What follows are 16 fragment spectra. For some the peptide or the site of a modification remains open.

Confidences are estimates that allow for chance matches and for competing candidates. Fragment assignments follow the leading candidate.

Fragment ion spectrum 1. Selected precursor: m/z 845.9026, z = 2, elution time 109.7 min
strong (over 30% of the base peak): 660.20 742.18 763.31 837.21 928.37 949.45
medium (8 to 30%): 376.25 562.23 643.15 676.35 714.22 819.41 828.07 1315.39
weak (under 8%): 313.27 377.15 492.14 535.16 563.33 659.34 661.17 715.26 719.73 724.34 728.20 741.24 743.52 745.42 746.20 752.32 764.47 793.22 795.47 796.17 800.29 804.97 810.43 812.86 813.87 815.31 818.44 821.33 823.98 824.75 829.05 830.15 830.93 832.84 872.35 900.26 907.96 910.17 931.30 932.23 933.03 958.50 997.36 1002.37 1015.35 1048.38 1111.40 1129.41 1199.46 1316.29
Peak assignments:
- 376.25: y1 +K[TMT6plex]
- 562.23: y2 +W
- 676.35: y3 +N
- 763.31: y4 +S
- 949.45: y5 +W
- 1048.38: y6 +V
- 1199.46: y7 +C[Trioxidation]
- 377.15: b1 +[TMT6plex]-M[Oxidation]
- 492.14: b2 +D
- 643.15: b3 +C[Trioxidation]
- 742.18: b4 +V
- 928.37: b5 +W
- 1015.35: b6 +S
- 1129.41: b7 +N
- 1315.39: b8 +W
- 659.34: y3-17
- 745.42: y4-18
- 997.36: b6-18
- 1111.40: b7-18
- 714.22: a4
- 900.26: a5
- 837.21: precursor-18^2
- 563.33: y2 13C
- 764.47: y4 13C
- 1316.29: b8 13C
Interpretation: [TMT6plex]-M[Oxidation]DC[Trioxidation]VWSNWK[TMT6plex], 90%
PTMs: a TMT 6/10/11-plex tag on the N-terminus, oxidation on M1, trioxidation on C3 and a TMT 6/10/11-plex tag on K9; Theoretical neutral mass: 1689.7897 Da

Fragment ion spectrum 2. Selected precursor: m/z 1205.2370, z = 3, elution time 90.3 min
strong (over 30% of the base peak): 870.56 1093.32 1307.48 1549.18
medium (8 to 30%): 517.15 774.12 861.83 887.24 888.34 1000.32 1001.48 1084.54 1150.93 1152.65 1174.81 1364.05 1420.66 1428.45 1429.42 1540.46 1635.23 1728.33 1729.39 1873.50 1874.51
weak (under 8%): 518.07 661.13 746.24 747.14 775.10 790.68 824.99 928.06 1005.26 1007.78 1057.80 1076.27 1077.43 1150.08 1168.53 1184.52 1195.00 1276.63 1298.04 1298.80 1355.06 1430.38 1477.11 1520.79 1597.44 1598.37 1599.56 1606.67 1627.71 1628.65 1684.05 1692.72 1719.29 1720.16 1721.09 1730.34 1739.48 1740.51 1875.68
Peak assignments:
- 1093.32: y9
- 1739.48: y15
- 870.56: y15^2
- 1007.78: y17^2 +C[Carbamidomethyl]D
- 1057.80: y18^2 +V
- 1150.93: y20^2 +DA
- 1307.48: y23^2 +PSE
- 1364.05: y24^2 +L
- 1635.23: y30^2
- 517.15: b3 +[TMT6plex]-DGD
- 661.13: b5 +GS
- 774.12: b6 +L
- 887.24: b7 +I
- 1000.32: b8 +L
- 1184.52: b10 +PS
- 1428.45: b12 +ED
- 1627.71: b28^2
- 1005.26: y8-17
- 1076.27: y9-17
- 1298.04: y23-18^2
- 1195.00: b21-18^2
- 1540.46: b27-18^2
- 861.83: y15-17^2 or y15-18^2
- 518.07: b3 13C
- 888.34: b7 13C
- 1001.48: b8 13C
- 1077.43: y9-17 13C
- 1429.42: b12 13C
Interpretation: [TMT6plex]-DGDGSLILPSEDAVC[Carbamidomethyl]DC[Carbamidomethyl]SAQSLASC[Carbamidomethyl]FIRPSR at M+1, 50%; alternatively [TMT6plex]-DGDGSLILPSEDAVC[Carbamidomethyl]DC[Carbamidomethyl]SAQ[Deamidated]SLASC[Carbamidomethyl]FIRPSR, 45%
Deamidation and a 13C precursor both add about 1 Da.

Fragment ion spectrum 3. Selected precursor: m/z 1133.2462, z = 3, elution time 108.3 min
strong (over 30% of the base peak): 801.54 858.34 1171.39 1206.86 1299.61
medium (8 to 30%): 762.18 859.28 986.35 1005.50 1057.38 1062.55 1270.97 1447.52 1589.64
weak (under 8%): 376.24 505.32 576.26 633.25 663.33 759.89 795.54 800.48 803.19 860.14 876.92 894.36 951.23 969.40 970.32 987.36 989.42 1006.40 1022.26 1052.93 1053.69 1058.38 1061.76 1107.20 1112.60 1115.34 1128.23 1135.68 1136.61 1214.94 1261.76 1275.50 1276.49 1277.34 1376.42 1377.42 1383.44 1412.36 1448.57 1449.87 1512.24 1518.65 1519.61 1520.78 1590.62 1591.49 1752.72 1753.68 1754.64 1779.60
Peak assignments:
- 376.24: y1 +K[TMT6plex]
- 576.26: y3 +AE
- 633.25: y4 +G
- 801.54: y6 +PA
- 858.34: y7 +G
- 986.35: y8 +Q
- 1057.38: y9 +A
- 1275.50: y11 +FA
- 762.18: b6
- 989.42: b9 +GGL
- 1277.34: b11 +C[Carbamidomethyl]Q
- 1376.42: b12 +V
- 1447.52: b13 +A
- 1589.64: b15 +AA
- 1752.72: b16 +Y
- 876.92: b16^2
- 1005.50: b18^2 +QE
- 1171.39: b21^2 +LFA
- 1206.86: b22^2 +A
- 1270.97: b23^2 +Q
- 1299.61: b24^2 +G
- 969.40: y8-17
- 970.32: y8-17 13C
- 987.36: y8 13C
- 1058.38: y9 13C
- 1276.49: y11 13C
- 1377.42: b12 13C
- 1448.57: b13 13C
- 1590.62: b15 13C
Interpretation: [TMT6plex]-GGN[Deamidated]GFVGGLC[Carbamidomethyl]QVAAAYQELFAAQGPAGAEK[TMT6plex], 90%
PTMs: a TMT 6/10/11-plex tag on the N-terminus, deamidation on N3, carbamidomethylation on C10 and a TMT 6/10/11-plex tag on K30; Theoretical neutral mass: 3396.7178 Da

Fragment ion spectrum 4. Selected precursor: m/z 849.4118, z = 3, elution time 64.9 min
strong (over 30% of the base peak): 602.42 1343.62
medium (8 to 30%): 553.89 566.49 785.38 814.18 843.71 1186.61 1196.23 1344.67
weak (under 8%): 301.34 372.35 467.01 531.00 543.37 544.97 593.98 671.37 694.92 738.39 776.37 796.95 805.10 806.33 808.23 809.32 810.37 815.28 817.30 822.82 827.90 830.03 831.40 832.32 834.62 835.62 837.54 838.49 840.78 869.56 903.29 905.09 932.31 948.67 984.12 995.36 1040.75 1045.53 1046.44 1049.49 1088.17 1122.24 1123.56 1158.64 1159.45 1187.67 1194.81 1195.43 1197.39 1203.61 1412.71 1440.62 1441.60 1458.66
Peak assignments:
- 809.32: y7
- 995.36: y9 +GE
- 1158.64: y10 +Y
- 1343.62: y12 +GQ
- 1458.66: y13 +N[Deamidated]
- 1088.17: y19^2
- 1123.56: y20^2 +A
- 785.38: b6
- 544.97: b8^2 +FR
- 602.42: b9^2 +N[Deamidated]
- 694.92: b11^2 +GQ
- 776.37: b12^2 +Y
- 805.10: b13^2 +G
- 869.56: b14^2 +E
- 948.67: b16^2 +AS
- 984.12: b17^2 +A
- 1040.75: b18^2 +L
- 1122.24: b19^2 +Y
- 1440.62: y13-18
- 1186.61: b20^2 or b9-17
- 843.71: precursor-18^3
- 810.37: y7 13C
- 1159.45: y10 13C
- 1344.67: y12 13C
- 1441.60: y13-18 13C
Interpretation: [TMT6plex]-AAGNQNFRN[Deamidated]GQYGEASALYER, 99%
PTMs: a TMT 6/10/11-plex tag on the N-terminus and deamidation on N9; Theoretical neutral mass: 2545.2149 Da

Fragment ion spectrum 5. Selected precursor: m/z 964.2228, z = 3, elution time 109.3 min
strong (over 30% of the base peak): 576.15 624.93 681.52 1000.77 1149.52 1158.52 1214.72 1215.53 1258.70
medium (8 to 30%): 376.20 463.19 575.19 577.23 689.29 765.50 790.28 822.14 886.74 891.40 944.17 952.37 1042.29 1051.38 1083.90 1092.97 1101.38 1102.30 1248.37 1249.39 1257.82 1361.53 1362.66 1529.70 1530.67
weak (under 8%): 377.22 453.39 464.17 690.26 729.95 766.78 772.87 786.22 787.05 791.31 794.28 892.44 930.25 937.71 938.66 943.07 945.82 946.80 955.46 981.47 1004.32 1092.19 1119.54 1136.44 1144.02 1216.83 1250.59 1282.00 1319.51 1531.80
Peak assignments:
- 376.20: y1 +K[TMT6plex]
- 463.19: y2 +S
- 576.15: y3 +L
- 689.29: y4 +I
- 790.28: y5 +T
- 891.40: y6 +T
- 1119.54: y8 +DI
- 1319.51: y10 +AE
- 1529.70: y12 +PL
- 765.50: y12^2
- 453.39: b6^2
- 1149.52: b8 +ED
- 575.19: b8^2
- 1361.53: b10 +VL
- 681.52: b10^2
- 729.95: b11^2 +P
- 786.22: b12^2 +L
- 886.74: b14^2 +AE
- 944.17: b15^2 +D
- 1000.77: b16^2 +I
- 1051.38: b17^2 +T
- 1101.38: b18^2 +T
- 1158.52: b19^2 +I
- 1214.72: b20^2 +L
- 624.93: b9^2 or y9^2
- 822.14: y13^2 or b13^2
- 1092.97: b18-18^2 or b18-17^2
- 1248.37: b9 or y9
- 377.22: y1 13C
- 464.17: y2 13C
- 577.23: y3 13C
- 690.26: y4 13C
- 791.31: y5 13C
- 892.44: y6 13C
- 1362.66: b10 13C
- 1530.67: y12 13C
Interpretation: [TMT6plex]-VPTAH[Carbamidomethyl]LEDVLPLAEDITTILSK[TMT6plex], 65%

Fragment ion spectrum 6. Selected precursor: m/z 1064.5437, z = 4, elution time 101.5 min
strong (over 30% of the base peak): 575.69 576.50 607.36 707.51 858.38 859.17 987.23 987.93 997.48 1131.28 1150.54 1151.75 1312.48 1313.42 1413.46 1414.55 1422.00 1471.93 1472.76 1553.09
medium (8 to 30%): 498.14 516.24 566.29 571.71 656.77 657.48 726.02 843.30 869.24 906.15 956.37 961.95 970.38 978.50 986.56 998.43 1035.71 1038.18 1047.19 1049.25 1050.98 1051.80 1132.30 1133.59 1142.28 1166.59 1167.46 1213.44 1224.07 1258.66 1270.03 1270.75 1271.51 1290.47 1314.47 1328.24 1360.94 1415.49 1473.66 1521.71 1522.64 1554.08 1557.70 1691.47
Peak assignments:
- 843.30: y8
- 956.37: y9 +L
- 1150.54: y11 +PP
- 575.69: y11^2
- 726.02: y14^2 +N[Deamidated]GQ
- 1521.71: y15 +A
- 987.23: y19^2
- 1050.98: y20^2 +Q
- 1131.28: y21^2 +C[Carbamidomethyl]
- 1166.59: y22^2 +A
- 1258.66: y24^2 +AL
- 1471.93: y28^2
- 516.24: b3 +[TMT6plex]-QGT
- 1142.28: b9
- 1213.44: b10 +A
- 607.36: b10^2
- 1312.48: b11 +V
- 1413.46: b12 +T
- 1270.03: b22^2
- 1553.09: b28^2
- 1133.59: y11-17
- 498.14: b3-18
- 869.24: b7-17
- 858.38: y17^2 or a7
- 1313.42: b11 13C
- 1414.55: b12 13C
- 1522.64: y15 13C
Interpretation: [TMT6plex]-QGTPDTGQQAVTPDLALAC[Carbamidomethyl]QPC[Carbamidomethyl]PPAN[Deamidated]GQPPLGSLQALVR at M+1, 85%
PTMs: a TMT 6/10/11-plex tag on the N-terminus, carbamidomethylation on C19, carbamidomethylation on C22 and deamidation on N26; Theoretical neutral mass: 4253.1412 Da

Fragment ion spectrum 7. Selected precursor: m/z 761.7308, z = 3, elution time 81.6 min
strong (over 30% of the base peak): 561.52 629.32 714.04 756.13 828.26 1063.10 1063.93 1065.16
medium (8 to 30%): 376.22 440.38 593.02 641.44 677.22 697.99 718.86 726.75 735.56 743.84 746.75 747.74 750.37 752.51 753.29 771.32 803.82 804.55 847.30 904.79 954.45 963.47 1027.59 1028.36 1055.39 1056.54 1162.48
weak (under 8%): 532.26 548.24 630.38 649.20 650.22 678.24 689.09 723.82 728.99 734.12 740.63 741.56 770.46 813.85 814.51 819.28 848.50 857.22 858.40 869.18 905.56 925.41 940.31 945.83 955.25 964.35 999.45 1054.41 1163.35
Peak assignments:
- 376.22: y1 +K[TMT6plex]
- 532.26: y3 +GV
- 629.32: y4 +P
- 561.52: y8^2
- 718.86: y10^2 +WE
- 803.82: y12^2 +GL
- 925.41: y14^2 +NE
- 548.24: b3 +[TMT6plex]-GFN
- 677.22: b4 +E
- 847.30: b6 +GL
- 1162.48: b8 +WE
- 714.04: b10^2 +IE[Cation:Na]
- 771.32: b11^2 +N
- 828.26: b12^2 +N
- 904.79: b14^2 +PG
- 954.45: b15^2 +V
- 630.38: y4 13C
- 678.24: b4 13C
- 1163.35: b8 13C
Interpretation: [TMT6plex]-GFNEGLWEIENNPGVK[TMT6plex] plus a sodium ion in place of a proton (+21.982 Da), site not determined, 90%

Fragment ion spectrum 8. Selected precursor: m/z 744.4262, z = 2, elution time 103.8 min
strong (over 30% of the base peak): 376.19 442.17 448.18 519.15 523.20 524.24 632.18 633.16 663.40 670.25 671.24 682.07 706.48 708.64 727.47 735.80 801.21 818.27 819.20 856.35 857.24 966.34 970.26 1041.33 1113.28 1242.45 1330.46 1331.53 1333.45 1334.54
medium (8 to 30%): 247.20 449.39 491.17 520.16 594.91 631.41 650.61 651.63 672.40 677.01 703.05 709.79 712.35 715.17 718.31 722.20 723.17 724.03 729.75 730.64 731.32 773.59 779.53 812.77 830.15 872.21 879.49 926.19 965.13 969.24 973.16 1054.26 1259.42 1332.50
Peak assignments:
- 376.19: y1 +K[TMT6plex]
- 523.20: y2 +F
- 670.25: y3 +F
- 856.35: y4 +W
- 448.18: b1 +[TMT6plex]-W[Dioxidation]
- 519.15: b2 +A
- 632.18: b3 +L
- 818.27: b4 +W
- 491.17: a2
Interpretation: [TMT6plex]-W[Dioxidation]ALWFFK[TMT6plex], 90%
PTMs: a TMT 6/10/11-plex tag on the N-terminus, dioxidation on W1 and a TMT 6/10/11-plex tag on K7; Theoretical neutral mass: 1486.8379 Da

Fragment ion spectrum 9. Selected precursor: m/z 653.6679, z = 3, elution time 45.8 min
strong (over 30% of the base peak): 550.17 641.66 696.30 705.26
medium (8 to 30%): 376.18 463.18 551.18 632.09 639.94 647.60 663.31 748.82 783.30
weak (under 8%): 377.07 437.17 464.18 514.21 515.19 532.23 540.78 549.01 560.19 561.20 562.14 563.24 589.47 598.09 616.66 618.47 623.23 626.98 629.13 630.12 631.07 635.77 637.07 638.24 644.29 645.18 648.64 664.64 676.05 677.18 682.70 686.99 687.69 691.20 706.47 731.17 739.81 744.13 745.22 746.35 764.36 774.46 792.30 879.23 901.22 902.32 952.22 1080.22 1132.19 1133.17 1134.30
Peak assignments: -
Interpretation: no peptide assigned

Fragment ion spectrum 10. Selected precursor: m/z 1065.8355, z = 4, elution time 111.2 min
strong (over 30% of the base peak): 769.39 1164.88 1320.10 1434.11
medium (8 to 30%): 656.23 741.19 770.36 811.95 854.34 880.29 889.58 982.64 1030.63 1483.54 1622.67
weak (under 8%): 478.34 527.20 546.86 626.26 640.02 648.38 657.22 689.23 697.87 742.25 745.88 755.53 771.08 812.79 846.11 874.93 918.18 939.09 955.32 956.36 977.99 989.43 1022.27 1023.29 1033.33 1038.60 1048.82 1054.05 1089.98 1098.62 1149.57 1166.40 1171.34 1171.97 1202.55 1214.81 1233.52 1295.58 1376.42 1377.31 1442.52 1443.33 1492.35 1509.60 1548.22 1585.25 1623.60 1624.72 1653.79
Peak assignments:
- 955.32: y7
- 745.88: y11^2
- 889.58: y14^2 +SSL
- 982.64: y16^2 +SV
- 880.29: y22^3
- 1434.11: y24^2 +DI
- 1483.54: y25^2 +V
- 1164.88: y30^3
- 656.23: b4
- 769.39: b5 +L
- 1038.60: b8 +PN[Deamidated]G
- 1166.40: b9 +Q
- 1295.58: b10 +E
- 1509.60: b12 +VD
- 1622.67: b13 +I
- 811.95: b13^2
- 1320.10: y22^2 or b23-18^2
- 657.22: b4 13C
- 770.36: b5 13C
- 956.36: y7 13C
- 1623.60: b13 13C
Interpretation: [TMT6plex]-AELILPN[Deamidated]GQEVDIPISYLTSVSSLIVWHPANPAEK[TMT6plex], 90%
PTMs: a TMT 6/10/11-plex tag on the N-terminus, deamidation on N7 and a TMT 6/10/11-plex tag on K35; Theoretical neutral mass: 4259.3135 Da

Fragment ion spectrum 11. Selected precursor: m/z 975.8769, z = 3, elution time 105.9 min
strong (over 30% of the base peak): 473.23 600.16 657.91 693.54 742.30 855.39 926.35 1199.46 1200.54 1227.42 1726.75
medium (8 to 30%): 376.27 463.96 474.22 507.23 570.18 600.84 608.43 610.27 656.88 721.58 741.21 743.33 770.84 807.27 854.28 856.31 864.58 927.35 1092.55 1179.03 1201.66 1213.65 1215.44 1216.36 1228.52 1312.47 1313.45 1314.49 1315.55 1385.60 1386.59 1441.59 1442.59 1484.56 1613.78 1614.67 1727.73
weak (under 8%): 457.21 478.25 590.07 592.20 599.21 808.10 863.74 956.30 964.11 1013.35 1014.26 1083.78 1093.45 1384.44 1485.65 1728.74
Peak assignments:
- 376.27: y1 +K[TMT6plex]
- 473.23: y2 +P
- 610.27: y3 +H
- 741.21: y4 +M
- 854.28: y5 +L
- 478.25: y6^2 +T
- 1199.46: y8 +PF
- 600.16: y8^2
- 1312.47: y9 +L
- 656.88: y9^2
- 1441.59: y10 +E
- 770.84: y11^2 +V
- 1092.55: y18^2
- 1179.03: y20^2 +GD
- 457.21: b3 +[TMT6plex]-GGL
- 570.18: b4 +L
- 742.30: b6 +GD
- 855.39: b7 +L
- 926.35: b8 +A
- 1013.35: b9 +S
- 507.23: b9^2
- 1215.44: b11 +SD
- 1314.49: b12 +V
- 657.91: b12^2
- 1385.60: b13 +A
- 693.54: b13^2
- 1484.56: b14 +V
- 1613.78: b15 +E
- 807.27: b15^2
- 1726.75: b16 +L
- 863.74: b16^2
- 1227.42: b22^2
- 592.20: y3-18
- 599.21: a5
- 474.22: y2 13C
- 743.33: b6 13C
- 856.31: b7 13C
- 927.35: b8 13C
- 1200.54: y8 13C
- 1216.36: b11 13C
- 1315.55: b12 13C
- 1386.59: b13 13C
- 1442.59: y10 13C
- 1485.65: b14 13C
- 1614.67: b15 13C
- 1727.73: b16 13C
Interpretation: [TMT6plex]-GGLLGDLASSDVAVELPFTLMHPK[TMT6plex], 99%
PTMs: a TMT 6/10/11-plex tag on the N-terminus and a TMT 6/10/11-plex tag on K24; Theoretical neutral mass: 2924.6087 Da

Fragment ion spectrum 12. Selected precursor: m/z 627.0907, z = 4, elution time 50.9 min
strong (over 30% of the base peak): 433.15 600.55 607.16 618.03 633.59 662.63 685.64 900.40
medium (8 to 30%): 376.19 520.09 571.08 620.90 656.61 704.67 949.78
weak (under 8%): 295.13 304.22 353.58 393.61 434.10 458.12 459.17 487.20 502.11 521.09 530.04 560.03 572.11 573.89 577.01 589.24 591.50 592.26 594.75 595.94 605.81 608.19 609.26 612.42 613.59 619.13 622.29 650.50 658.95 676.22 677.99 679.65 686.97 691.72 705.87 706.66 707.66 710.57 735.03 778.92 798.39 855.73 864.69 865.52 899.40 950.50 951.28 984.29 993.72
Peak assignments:
- 376.19: y1 +K[TMT6plex]
- 433.15: y2 +G
- 520.09: y3 +S
- 607.16: y4 +S
- 633.59: y12^2
- 571.08: b6^2
- 620.90: b7^2 +V
- 778.92: b11^2
- 900.40: b14^2 +GDA
- 949.78: b15^2 +V
- 589.24: y4-18
- 434.10: y2 13C
- 521.09: y3 13C
- 608.19: y4 13C
Interpretation: [TMT6plex]-AK[TMT6plex]QEPEVN[Deamidated]GGSGDAVSSGK[TMT6plex], 40%

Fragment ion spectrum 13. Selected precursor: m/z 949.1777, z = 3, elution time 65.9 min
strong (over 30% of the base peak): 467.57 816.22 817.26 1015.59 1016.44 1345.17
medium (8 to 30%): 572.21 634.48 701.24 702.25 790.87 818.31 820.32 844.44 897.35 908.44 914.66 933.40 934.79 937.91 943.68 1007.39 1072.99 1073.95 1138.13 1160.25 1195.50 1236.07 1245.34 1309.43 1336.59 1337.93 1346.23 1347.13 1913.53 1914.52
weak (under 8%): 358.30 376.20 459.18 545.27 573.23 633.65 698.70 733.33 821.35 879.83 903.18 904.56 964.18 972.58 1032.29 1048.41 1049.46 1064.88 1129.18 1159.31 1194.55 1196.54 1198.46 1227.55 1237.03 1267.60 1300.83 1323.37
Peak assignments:
- 376.20: y1 +K[TMT6plex]
- 733.33: y2 +K[TMT6plex]
- 820.32: y3 +S
- 933.40: y4 +I
- 467.57: y4^2
- 1195.50: y6 +FD
- 633.65: y7^2 +A
- 844.44: y10^2 +YQE
- 879.83: y11^2 +A
- 908.44: y12^2 +G
- 1015.59: y14^2 +SQ
- 1072.99: y15^2 +N[Deamidated]
- 1194.55: y17^2 +IE
- 459.18: b2 +[TMT6plex]-QT
- 572.21: b3 +I
- 701.24: b4 +E
- 816.22: b5 +N[Deamidated]
- 903.18: b6 +S
- 1159.31: b9 +QGA
- 573.23: b3 13C
- 702.25: b4 13C
- 821.35: y3 13C
- 1196.54: y6 13C
Interpretation: [TMT6plex]-QTIEN[Deamidated]SQGAYQEAFDISK[TMT6plex]K[TMT6plex], 65%

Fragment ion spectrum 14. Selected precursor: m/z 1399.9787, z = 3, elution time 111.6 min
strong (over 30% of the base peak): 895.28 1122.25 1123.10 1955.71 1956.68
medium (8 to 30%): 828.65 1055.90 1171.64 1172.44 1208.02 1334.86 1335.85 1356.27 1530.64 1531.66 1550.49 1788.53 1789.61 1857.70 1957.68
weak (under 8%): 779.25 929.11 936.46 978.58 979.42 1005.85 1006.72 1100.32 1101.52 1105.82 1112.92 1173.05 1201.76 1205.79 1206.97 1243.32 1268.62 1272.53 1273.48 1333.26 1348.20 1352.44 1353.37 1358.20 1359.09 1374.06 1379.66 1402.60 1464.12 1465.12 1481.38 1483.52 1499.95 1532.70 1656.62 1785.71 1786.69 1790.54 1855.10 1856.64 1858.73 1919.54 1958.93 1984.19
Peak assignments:
- 1352.44: y12
- 1481.38: y13 +E
- 1788.53: y16 +PPL
- 895.28: y16^2
- 1122.25: y20^2
- 1171.64: y21^2 +V
- 1206.97: y22^2 +A
- 1334.86: y25^2 +PSA
- 1100.32: b8
- 1272.53: b10 +TA
- 1530.64: b12 +EE
- 1856.64: b16
- 1955.71: b17 +V
- 1112.92: y20-18^2
- 1353.37: y12 13C
- 1531.66: b12 13C
- 1956.68: b17 13C
Interpretation: [TMT6plex]-LGIDEDEVTAEEPSAAVPDEIPPLEGDEDASRMEEVD, 90%
PTMs: a TMT 6/10/11-plex tag on the N-terminus; Theoretical neutral mass: 4196.9158 Da

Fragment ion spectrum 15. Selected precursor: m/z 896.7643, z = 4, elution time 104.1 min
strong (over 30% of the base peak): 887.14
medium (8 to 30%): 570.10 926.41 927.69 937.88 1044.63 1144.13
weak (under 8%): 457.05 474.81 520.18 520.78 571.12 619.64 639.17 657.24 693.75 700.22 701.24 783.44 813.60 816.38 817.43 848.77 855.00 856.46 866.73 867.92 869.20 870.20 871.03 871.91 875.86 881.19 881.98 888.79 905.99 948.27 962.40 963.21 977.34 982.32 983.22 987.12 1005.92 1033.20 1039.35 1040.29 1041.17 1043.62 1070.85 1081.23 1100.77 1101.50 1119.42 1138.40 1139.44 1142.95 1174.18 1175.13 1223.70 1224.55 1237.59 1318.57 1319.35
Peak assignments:
- 700.22: y4
- 948.27: y6 +PE[Cation:Na]
- 888.79: y11^2
- 937.88: y12^2 +P
- 1174.18: y16^2
- 1223.70: y17^2 +V
- 570.10: b3 +[TMT6plex]-NLI
- 657.24: b4 +S
- 869.20: b6 +PD
- 1039.35: b8 +LG
- 1138.40: b9 +V
- 1237.59: b10 +V
- 571.12: b3 13C
- 701.24: y4 13C
- 870.20: b6 13C
- 1040.29: b8 13C
- 1139.44: b9 13C
Interpretation: [TMT6plex]-NLISPDLGVVFLNVPENLK[TMT6plex]DPEPNIK[TMT6plex], carrying a sodium ion in place of a proton (+21.982 Da) at an undetermined site, 90%

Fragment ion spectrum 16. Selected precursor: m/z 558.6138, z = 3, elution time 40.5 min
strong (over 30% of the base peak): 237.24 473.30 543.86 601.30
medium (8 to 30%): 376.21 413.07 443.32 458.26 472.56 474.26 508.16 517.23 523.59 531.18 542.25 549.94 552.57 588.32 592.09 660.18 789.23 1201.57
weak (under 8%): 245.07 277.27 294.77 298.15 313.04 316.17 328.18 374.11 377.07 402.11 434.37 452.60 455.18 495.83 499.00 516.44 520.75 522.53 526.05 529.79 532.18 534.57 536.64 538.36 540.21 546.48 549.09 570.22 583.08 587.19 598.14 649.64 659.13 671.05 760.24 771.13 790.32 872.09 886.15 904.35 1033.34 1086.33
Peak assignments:
- 376.21: y1 +K[TMT6plex]
- 473.30: y2 +P
- 237.24: y2^2
- 588.32: y3 +D
- 443.32: y6^2 +DE[Dehydrated]A
- 402.11: b2 +[TMT6plex]-TA
- 531.18: b3 +E
- 660.18: b4 +E
- 789.23: b5 +E
- 904.35: b6 +D
- 1086.33: b8 +E[Dehydrated]A
- 543.86: b8^2
- 1201.57: b9 +D
- 601.30: b9^2
- 570.22: y3-18
- 592.09: b9-18^2
- 374.11: a2
- 508.16: b7^2 or y7^2
- 552.57: precursor-18^3
- 377.07: y1 13C
- 474.26: y2 13C
- 532.18: b3 13C
- 790.32: b5 13C
Interpretation: [TMT6plex]-TAEEEDE[Dehydrated]ADPK[TMT6plex], 45%; alternatively [TMT6plex]-TAEEED[Dehydrated]EADPK[TMT6plex], 5%
Positional isomers that this scan does not fully resolve.

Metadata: Sampled organism(s): Mus musculus. Digestion of the proteins employed trypsin. Tandem mass spectra were obtained by CID. The fragment scans are low resolution (about ±0.5 m/z).